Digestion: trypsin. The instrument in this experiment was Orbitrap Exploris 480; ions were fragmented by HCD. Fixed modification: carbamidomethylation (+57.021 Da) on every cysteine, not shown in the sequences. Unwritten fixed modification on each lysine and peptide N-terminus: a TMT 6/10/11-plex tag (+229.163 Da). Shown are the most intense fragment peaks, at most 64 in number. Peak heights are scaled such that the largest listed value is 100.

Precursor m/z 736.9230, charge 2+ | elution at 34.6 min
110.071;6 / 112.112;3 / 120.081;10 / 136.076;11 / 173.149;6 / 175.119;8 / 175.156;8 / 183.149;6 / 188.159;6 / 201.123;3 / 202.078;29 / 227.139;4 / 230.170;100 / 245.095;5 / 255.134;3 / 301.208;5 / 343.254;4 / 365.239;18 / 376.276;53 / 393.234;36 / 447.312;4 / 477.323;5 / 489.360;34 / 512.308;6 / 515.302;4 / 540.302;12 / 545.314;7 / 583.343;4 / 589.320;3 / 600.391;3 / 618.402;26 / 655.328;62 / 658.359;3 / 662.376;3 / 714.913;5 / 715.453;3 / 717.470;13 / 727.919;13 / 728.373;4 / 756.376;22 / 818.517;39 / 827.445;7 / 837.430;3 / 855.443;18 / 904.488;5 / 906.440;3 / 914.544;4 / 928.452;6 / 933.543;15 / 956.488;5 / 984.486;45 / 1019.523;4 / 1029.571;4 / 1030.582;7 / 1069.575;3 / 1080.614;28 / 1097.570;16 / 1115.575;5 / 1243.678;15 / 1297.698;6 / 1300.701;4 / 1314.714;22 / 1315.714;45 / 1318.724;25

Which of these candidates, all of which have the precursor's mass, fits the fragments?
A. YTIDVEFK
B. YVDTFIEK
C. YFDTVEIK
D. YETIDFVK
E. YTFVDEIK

Option: C; peptide: YFDTVEIK. Series b and y, matched ions: 4 for A, 6 for B, 14 for C, 4 for D and 8 for E.

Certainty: 0.99
Interpreted peaks: 120.081 = immonium F; 136.076 = immonium Y; 201.123 = TV internal; 230.170 = tag ion; 365.239 = a1; 376.276 = y1; 393.234 = b1; 489.360 = y2; 512.308 = a2; 540.302 = b2; 600.391 = y3-H2O; 618.402 = y3; 655.328 = b3; 717.470 = y4; 727.919 = precursor-H2O++; 756.376 = b4; 818.517 = y5; 827.445 = a5; 837.430 = b5-H2O; 855.443 = b5; 933.543 = y6; 956.488 = a6; 984.486 = b6; 1069.575 = a7; 1080.614 = y7; 1097.570 = b7